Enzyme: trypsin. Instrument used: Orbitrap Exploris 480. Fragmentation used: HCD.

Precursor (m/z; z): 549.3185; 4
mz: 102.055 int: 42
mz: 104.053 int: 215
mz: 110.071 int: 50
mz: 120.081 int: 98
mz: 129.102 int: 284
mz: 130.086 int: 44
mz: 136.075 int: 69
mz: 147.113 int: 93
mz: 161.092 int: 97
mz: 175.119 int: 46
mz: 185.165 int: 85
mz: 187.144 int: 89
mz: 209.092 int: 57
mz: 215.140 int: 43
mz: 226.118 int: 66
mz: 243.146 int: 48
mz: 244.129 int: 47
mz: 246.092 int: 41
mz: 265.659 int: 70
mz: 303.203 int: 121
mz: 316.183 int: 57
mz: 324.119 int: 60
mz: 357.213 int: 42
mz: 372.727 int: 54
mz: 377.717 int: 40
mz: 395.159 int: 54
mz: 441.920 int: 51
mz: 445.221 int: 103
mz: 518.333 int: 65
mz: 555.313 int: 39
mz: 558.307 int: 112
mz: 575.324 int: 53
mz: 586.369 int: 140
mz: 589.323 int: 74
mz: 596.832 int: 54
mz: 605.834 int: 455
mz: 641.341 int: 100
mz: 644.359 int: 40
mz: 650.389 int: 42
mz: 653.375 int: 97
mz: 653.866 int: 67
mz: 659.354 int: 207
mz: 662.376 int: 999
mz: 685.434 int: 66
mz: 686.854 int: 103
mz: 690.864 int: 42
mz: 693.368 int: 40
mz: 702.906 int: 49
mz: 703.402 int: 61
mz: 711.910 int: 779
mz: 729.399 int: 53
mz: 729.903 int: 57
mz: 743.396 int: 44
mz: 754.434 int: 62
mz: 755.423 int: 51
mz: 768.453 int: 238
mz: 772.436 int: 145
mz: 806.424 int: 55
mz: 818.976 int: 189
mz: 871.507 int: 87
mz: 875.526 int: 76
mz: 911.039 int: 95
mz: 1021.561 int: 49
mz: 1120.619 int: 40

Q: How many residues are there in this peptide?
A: Length: 19 residues.

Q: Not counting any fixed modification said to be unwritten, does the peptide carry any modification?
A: No reportable modification.

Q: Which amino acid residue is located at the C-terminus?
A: Lysine, written K.

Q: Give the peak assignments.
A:
ion	m/z
y1+ +K	147.113
y3+ +GV	303.203
y5+ +SK	518.333
y10++	605.834
y11++ +I	662.376
y11+++	441.920
y12++ +V	711.910
y13++ +L	768.453
y14++ +T	818.976
y15++ +I	875.526
y16++ +A	911.039
y17+++ +K	650.389
b2+ +MN	246.092
b4+ +KA	445.221
b5+ +I	558.307
b6+ +T	659.354
b7+ +L	772.436
b8+ +V	871.507
y1-H2O+	129.102
y1-NH3+	130.086
y10-H2O++	596.832
y11-H2O++	653.375
y11-NH3++	653.866
y12-H2O++	702.906
y12-NH3++	703.402
b6-H2O+	641.341
b7-H2O+	754.434
b7-H2O++	377.717
IT-CO internal	187.144
IT internal	215.140
NK internal	243.146
E immonium	102.055
M immonium	104.053
Y immonium	136.075

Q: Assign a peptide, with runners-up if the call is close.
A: MNKAITLVIYRMLESKGVK (99%)